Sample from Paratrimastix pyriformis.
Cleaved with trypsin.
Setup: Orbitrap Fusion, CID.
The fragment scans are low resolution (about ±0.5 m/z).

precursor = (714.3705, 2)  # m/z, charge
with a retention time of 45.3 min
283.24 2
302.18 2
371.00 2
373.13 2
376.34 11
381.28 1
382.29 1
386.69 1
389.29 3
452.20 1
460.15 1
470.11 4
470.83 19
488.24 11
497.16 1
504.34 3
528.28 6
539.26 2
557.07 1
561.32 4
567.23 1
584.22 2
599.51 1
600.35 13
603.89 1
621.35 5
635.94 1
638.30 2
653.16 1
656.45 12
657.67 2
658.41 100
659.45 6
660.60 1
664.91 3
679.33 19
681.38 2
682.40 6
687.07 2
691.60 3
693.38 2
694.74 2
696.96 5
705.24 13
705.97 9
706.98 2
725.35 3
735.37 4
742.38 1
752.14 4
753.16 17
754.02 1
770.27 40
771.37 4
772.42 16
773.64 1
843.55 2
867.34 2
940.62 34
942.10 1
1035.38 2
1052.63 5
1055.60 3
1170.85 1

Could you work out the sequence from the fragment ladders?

The neutral mass of the precursor (m/z 714.3705, 2+) is 1426.726 Da.

Beginning at water plus a proton (19.018), read the y ions from the C-terminus:
y1 376.34: +357.32 = K(+229.16)
y2 504.34: +128.00 = Q
y3 561.32: +56.98 = G
y4 658.41: +97.09 = P
y5 772.42: +114.01 = N
y6 843.55: +71.13 = A
y7 940.62: +97.07 = P
y8 1055.60: +114.98 = D
Subtract the last y ion from the whole peptide (MH+): 372.13 = a gap consistent with W + W

b ladder, starting at 1.007 for a proton, read from the N-terminus:
b(n) 488.24: +487.23 = an unassigned stretch
b(n) 656.45: +168.21 = a mass that would fit A + P
b(n) 770.27: +113.82 = N
b(n) 1052.63: +282.36 = an unassigned stretch
What remains between the final b ion and the whole peptide (MH+, less water)? 357.09 = K(+229.16)

These singly charged ions give only part of the sequence: [372.13]DPANPGQK[+229.1629].

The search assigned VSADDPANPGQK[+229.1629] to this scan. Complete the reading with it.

372.13 = VSAD (calculated 372.164)
The whole peptide comes to 1426.726 Da, against 1426.726 measured.

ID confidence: secure, 99%
Matched peaks:
- y1+, 376.34
- b5-H2O+, 470.11
- y7++, 470.83
- b5+, 488.24
- y2+, 504.34
- y8++, 528.28
- y3+, 561.32
- y10++, 621.35
- b7-H2O+, 638.30
- b7+, 656.45
- y4+, 658.41
- y4+ 13C, 659.45
- y11++, 664.91
- precursor-H2O++, 705.24
- b8-NH3+, 753.16
- b8-NH3+ 13C, 754.02
- b8+, 770.27
- b8+ 13C, 771.37
- y5+, 772.42
- y6+, 843.55
- y7+, 940.62
- b11+, 1052.63
- y8+, 1055.60